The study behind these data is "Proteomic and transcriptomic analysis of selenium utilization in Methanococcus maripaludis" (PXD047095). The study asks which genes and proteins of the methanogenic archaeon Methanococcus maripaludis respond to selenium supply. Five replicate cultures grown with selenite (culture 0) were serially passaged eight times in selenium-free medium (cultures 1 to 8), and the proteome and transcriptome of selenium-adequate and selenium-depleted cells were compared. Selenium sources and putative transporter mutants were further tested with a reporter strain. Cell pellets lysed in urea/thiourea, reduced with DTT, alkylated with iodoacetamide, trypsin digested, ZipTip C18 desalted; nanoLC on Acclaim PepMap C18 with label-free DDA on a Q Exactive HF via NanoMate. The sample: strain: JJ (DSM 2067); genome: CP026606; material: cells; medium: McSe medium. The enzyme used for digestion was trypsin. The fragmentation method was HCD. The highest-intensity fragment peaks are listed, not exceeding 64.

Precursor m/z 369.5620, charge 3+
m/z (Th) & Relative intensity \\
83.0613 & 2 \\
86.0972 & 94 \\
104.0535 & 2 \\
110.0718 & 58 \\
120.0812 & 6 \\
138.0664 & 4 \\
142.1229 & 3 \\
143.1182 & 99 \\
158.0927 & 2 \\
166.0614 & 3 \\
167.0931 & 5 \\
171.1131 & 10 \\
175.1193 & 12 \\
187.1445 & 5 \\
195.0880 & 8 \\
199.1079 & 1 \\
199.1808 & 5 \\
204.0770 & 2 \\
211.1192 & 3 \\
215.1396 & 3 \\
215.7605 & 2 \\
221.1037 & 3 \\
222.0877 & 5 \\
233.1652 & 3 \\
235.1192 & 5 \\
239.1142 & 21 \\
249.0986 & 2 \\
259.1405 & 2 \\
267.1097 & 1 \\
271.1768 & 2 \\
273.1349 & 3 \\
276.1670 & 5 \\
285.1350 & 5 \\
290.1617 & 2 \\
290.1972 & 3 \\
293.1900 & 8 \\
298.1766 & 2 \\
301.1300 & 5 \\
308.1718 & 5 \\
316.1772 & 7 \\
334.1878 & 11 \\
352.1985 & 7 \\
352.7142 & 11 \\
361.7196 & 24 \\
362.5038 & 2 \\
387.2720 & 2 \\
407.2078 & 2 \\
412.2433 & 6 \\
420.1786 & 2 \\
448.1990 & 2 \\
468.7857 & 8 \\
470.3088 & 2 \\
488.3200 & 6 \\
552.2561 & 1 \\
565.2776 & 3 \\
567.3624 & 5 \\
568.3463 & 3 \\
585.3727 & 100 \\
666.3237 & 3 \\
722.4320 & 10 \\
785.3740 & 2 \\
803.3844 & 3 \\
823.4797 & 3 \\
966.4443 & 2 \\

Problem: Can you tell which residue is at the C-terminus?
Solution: Arginine, R.

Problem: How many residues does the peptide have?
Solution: Peptide length = 10 residues.

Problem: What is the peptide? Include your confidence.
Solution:
* GIITHPTVLR, probability 0.99

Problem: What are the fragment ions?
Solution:
* 86.0972 = immonium L/I
* 110.0718 = immonium H
* 143.1182 = a2
* 158.0927 = y1-17
* 171.1131 = b2
* 175.1193 = y1
* 187.1445 = int(IT-28)
* 199.1079 = int(PT)
* 211.1192 = int(TH-28)
* 215.1396 = int(IT)
* 221.1037 = int(TH-18)
* 235.1192 = int(HP)
* 239.1142 = int(TH)
* 271.1768 = y2-17
* 293.1900 = y5(2+)
* 298.1766 = int(PTV)
* 334.1878 = int(ITH-18)
* 352.1985 = int(ITH)
* 352.7142 = y6-18(2+)
* 361.7196 = y6(2+)
* 387.2720 = y3
* 412.2433 = y7(2+)
* 468.7857 = y8(2+)
* 470.3088 = y4-18
* 488.3200 = y4
* 567.3624 = y5-18
* 568.3463 = y5-17
* 585.3727 = y5
* 722.4320 = y6
* 823.4797 = y7
Probably co-isolated: IIFHYHTGTMTR, 4+, precursor 369.94. Ions: y2 276.1670, y3 407.2078, y5 565.2776, y6 666.3237, y7 803.3844, y8 966.4443